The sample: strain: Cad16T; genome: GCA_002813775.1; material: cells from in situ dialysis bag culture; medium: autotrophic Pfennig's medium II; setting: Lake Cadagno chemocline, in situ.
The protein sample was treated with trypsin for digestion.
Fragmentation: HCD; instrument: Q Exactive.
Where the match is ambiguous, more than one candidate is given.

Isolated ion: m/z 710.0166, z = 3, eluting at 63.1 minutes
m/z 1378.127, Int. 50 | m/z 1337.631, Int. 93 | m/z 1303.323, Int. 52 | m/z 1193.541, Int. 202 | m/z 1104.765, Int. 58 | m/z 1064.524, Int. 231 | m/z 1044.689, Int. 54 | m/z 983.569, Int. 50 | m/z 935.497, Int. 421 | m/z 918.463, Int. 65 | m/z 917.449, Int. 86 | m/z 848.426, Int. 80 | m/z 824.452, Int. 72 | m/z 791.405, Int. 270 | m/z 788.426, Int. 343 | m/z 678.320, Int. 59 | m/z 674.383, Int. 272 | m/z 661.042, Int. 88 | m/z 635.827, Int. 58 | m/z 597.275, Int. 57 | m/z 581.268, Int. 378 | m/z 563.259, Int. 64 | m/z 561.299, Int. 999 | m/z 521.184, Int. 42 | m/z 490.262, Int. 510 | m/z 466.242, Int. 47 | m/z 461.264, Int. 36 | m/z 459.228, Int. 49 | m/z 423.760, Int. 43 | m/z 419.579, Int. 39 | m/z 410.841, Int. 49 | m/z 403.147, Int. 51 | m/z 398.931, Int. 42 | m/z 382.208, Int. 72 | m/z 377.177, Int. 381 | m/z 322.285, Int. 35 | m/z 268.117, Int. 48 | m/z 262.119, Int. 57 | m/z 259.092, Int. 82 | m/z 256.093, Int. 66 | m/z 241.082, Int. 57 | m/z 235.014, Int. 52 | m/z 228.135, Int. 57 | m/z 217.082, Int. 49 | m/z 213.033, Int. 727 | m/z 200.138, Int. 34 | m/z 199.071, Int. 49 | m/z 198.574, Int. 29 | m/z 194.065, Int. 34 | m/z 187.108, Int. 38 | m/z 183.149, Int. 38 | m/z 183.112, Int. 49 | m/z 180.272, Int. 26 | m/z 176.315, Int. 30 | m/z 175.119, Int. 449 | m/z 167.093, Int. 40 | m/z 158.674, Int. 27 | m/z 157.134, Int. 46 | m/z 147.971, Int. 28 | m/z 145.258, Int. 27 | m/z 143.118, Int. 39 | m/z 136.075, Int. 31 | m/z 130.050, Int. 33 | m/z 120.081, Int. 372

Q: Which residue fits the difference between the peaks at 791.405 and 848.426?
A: The residue matching the gap of 57.021 is glycine (G), residue mass 57.021.

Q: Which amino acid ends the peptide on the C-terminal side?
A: Arginine, i.e. R.

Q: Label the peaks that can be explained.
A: y1 +R = 175.119, y3 +SD = 377.177, y4 +L = 490.262, y5 +A = 561.299, y6 +L = 674.383, y7 +N = 788.426, y8 +F = 935.497, y12 = 1337.631, b3 +VAG = 228.135, b5 +HT = 466.242, b6 +D = 581.268, b7 +P = 678.320, b8 +I = 791.405, b9 +G = 848.426, b12 +SEE = 1193.541, b12²⁺ = 597.275, y8-NH3 = 918.463, b6-H2O = 563.259, b10-H2O = 917.449, b10-H2O²⁺ = 459.228, a2 = 143.118, a3 = 200.138, precursor²⁺ = 1064.524, TD-H2O internal = 199.071, TD internal = 217.082, EE-H2O internal = 241.082, EE internal = 259.092, FN internal = 262.119, GSEE internal = 403.147, immonium F = 120.081

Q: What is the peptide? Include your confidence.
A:
- VAGHTDPIGSEEFNLALSDR	secure, 99%